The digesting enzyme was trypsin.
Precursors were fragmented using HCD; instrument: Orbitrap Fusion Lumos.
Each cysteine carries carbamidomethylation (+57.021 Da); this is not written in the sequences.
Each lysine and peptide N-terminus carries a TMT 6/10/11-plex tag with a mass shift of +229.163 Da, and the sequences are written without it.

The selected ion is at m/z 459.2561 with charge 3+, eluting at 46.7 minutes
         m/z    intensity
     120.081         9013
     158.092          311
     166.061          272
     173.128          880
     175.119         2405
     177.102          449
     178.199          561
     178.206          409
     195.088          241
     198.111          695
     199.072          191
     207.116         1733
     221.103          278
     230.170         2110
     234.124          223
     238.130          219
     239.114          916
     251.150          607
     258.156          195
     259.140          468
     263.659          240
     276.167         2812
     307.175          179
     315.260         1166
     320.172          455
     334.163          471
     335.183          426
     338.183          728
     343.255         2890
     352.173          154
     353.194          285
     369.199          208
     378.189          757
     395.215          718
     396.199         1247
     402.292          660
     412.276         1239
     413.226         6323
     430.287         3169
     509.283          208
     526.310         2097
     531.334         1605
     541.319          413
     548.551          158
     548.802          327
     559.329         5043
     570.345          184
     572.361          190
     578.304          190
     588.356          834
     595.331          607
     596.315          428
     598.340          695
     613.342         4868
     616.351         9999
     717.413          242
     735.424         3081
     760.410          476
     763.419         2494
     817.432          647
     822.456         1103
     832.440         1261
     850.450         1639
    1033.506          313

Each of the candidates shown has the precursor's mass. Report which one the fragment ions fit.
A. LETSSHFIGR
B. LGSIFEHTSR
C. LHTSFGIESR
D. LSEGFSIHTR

Choice D, LSEGFSIHTR. Matching b and y ions: 3 for A, 3 for B, 3 for C and 17 for D.

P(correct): 99%
Fragment matches: 120.081 -> F immonium | 158.092 -> y1-NH3 | 175.119 -> y1 | 198.111 -> y3-H2O²⁺ | 207.116 -> y3²⁺ | 221.103 -> internal HT-H2O | 230.170 -> tag ion | 239.114 -> internal HT | 251.150 -> internal IH | 258.156 -> y2-H2O | 259.140 -> y2-NH3 | 263.659 -> y4²⁺ | 276.167 -> y2 | 307.175 -> y5²⁺ | 315.260 -> a1 | 320.172 -> internal SIH-H2O | 338.183 -> internal SIH | 343.255 -> b1 | 395.215 -> y3-H2O | 396.199 -> y3-NH3 | 402.292 -> a2 | 412.276 -> b2-H2O | 413.226 -> y3 | 430.287 -> b2 | 509.283 -> y4-NH3 | 526.310 -> y4 | 531.334 -> a3 | 541.319 -> b3-H2O | 559.329 -> b3 | 588.356 -> a4 | 595.331 -> y5-H2O | 596.315 -> y5-NH3 | 598.340 -> b4-H2O | 613.342 -> y5 | 616.351 -> b4 | 735.424 -> a5 | 760.410 -> y6 | 763.419 -> b5 | 817.432 -> y7 | 822.456 -> a6 | 832.440 -> b6-H2O | 850.450 -> b6 | 1033.506 -> y9